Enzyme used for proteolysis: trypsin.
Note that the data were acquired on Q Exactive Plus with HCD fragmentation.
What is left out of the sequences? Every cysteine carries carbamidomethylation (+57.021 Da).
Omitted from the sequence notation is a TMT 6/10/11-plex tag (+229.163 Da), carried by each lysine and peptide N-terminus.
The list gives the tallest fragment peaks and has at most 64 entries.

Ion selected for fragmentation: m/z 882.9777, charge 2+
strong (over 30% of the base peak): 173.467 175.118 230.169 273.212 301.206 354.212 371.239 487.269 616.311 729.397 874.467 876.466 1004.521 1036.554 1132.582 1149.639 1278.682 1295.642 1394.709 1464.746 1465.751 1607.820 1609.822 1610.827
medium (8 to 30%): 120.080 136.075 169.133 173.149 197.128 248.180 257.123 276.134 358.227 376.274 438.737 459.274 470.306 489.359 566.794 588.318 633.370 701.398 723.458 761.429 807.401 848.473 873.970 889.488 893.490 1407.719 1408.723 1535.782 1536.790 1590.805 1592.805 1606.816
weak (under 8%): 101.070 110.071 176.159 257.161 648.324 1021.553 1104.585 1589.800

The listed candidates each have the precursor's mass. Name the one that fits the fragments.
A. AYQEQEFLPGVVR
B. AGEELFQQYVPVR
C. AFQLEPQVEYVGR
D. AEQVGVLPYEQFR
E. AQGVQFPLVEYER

Answer: B
The b and y ions that match come to 3 for A, 21 for B, 3 for C, 3 for D and 3 for E.

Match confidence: 0.99
Peak annotations:
imm. Q: 101.070
imm. F: 120.080
imm. Y: 136.075
internal-VP-CO: 169.133
y1+: 175.118
internal-VP: 197.128
whole tag: 230.169
internal-QQ: 257.123
y2-NH3+: 257.161
a1+: 273.212
internal-FQ: 276.134
b1+: 301.206
y3-NH3+: 354.212
b2+: 358.227
y3+: 371.239
a3+: 459.274
y4+: 470.306
b3+: 487.269
a4+: 588.318
b4+: 616.311
y5+: 633.370
a5+: 701.398
b5+: 729.397
y6+: 761.429
a6+: 848.473
prec-H2O++: 873.970
prec-NH3++: 874.467
b6+: 876.466
y7+: 889.488
b7+: 1004.521
y8+: 1036.554
a8+: 1104.585
b8+: 1132.582
y9+: 1149.639
y10+: 1278.682
b9+: 1295.642
b10+: 1394.709
y11+: 1407.719
y11+ iso1: 1408.723
y12+: 1464.746
y12+ iso1: 1465.751